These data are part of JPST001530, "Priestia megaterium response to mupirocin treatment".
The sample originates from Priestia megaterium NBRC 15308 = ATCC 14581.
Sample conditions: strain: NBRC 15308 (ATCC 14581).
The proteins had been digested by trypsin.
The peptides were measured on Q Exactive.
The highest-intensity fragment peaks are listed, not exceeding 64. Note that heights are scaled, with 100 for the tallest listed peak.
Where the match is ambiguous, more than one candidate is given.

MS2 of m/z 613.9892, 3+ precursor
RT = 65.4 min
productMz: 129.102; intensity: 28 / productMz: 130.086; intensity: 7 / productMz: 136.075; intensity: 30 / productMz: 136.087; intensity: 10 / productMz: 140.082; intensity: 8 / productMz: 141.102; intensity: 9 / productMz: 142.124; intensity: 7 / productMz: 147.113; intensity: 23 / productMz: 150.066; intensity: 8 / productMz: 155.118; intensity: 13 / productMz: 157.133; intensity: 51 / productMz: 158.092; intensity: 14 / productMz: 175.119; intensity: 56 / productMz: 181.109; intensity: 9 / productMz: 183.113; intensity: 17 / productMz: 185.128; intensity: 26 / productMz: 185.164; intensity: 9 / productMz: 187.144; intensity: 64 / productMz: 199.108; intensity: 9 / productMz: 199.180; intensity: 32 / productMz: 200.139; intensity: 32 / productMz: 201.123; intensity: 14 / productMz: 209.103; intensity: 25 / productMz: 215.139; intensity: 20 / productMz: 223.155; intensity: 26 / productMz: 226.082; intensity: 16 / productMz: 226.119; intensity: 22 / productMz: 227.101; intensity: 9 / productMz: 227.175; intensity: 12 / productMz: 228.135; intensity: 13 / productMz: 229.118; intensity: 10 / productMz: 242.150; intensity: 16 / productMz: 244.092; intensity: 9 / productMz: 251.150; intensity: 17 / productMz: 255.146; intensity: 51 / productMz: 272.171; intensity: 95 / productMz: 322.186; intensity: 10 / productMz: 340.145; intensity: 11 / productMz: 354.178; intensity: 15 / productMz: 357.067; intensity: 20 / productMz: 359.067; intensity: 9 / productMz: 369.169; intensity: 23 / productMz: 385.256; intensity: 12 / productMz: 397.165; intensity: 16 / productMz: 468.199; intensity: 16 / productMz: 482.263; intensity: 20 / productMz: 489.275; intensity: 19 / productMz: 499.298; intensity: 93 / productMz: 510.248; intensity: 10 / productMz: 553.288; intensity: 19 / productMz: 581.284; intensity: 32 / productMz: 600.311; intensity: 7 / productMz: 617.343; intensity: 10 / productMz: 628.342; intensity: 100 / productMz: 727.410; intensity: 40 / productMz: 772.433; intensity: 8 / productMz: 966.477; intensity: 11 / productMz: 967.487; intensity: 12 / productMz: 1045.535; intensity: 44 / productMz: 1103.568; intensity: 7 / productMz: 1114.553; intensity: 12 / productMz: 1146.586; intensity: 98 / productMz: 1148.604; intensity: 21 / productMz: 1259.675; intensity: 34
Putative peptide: IAGMAHITGGGFVENIPR [99%]
Precursor mass error: -0.2 ppm
Share of listed intensity explained: 71%
Backbone bonds with an ion: 12 of 17
Protein match: Phosphoribosylformylglycinamidine cyclo-ligase (purM, A0A0B6AMB8)
Location: 240-257
Precursor neutral mass: 1838.946 Da
Annotation: y1 (175.119) | y2 (272.171) | y3 (385.256) | y4 (499.298) | y5 (628.342) | y6 (727.410) | y10 (1045.535) | y11 (1146.586) | y12 (1259.675) | b2 (185.128) | b3 (242.150) | b6 (581.284) | b11 (966.477) | y1-NH3 (158.092) | y2-NH3 (255.146) | a2 (157.133) | a6 (553.288) | int AH-CO (181.109) | int IT-CO (187.144) | int NI-CO (200.139) | int VE-CO (201.123) | int AH (209.103) | int IT (215.139) | int HI-CO (223.155) | int EN-H2O (226.082) | int NI (228.135) | int VE (229.118) | int EN (244.092) | int HI (251.150) | int AHI (322.186) | int MAH (340.145) | int GMAH (397.165) | b11 isotope (967.487)